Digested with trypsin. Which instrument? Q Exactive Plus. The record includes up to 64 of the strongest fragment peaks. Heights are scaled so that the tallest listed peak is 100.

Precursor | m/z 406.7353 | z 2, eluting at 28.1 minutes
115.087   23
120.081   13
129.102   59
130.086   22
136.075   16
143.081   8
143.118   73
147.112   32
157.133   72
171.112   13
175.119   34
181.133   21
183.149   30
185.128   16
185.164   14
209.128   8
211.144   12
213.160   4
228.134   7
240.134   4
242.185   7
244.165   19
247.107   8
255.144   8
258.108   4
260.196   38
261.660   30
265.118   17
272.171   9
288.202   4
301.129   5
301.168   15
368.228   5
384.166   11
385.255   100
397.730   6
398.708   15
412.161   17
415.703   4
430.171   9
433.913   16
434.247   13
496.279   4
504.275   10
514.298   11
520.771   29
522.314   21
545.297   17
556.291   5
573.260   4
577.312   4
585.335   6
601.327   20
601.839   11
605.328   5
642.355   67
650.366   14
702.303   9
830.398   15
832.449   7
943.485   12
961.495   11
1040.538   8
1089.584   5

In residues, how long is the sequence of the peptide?
Peptide length = 8 residues.

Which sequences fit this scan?
* GIGAEIPR (99%)

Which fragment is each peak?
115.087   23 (?)
120.081   13 (?)
129.102   59 (?)
130.086   22 (?)
136.075   16 (?)
143.081   8 (?)
143.118   73 (a2)
147.112   32 (?)
157.133   72 (?)
171.112   13 (b2)
175.119   34 (y1)
181.133   21 (?)
183.149   30 (?)
185.128   16 (?)
185.164   14 (?)
209.128   8 (?)
211.144   12 (?)
213.160   4 (?)
228.134   7 (b3)
240.134   4 (?)
242.185   7 (?)
244.165   19 (?)
247.107   8 (?)
255.144   8 (y2-NH3)
258.108   4 (int(GAE))
260.196   38 (?)
261.660   30 (?)
265.118   17 (?)
272.171   9 (y2)
288.202   4 (?)
301.129   5 (?)
301.168   15 (?)
368.228   5 (y3-NH3)
384.166   11 (?)
385.255   100 (y3)
397.730   6 (precursor-H2O^2+)
398.708   15 (?)
412.161   17 (?)
415.703   4 (?)
430.171   9 (?)
433.913   16 (?)
434.247   13 (?)
496.279   4 (?)
504.275   10 (?)
514.298   11 (y4)
520.771   29 (?)
522.314   21 (?)
545.297   17 (?)
556.291   5 (?)
573.260   4 (?)
577.312   4 (?)
585.335   6 (y5)
601.327   20 (?)
601.839   11 (?)
605.328   5 (?)
642.355   67 (y6)
650.366   14 (?)
702.303   9 (?)
830.398   15 (?)
832.449   7 (?)
943.485   12 (?)
961.495   11 (?)
1040.538   8 (?)
1089.584   5 (?)

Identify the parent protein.
Uncharacterized protein (PHATRDRAFT_38299, B7G5H8), residues 38 to 45.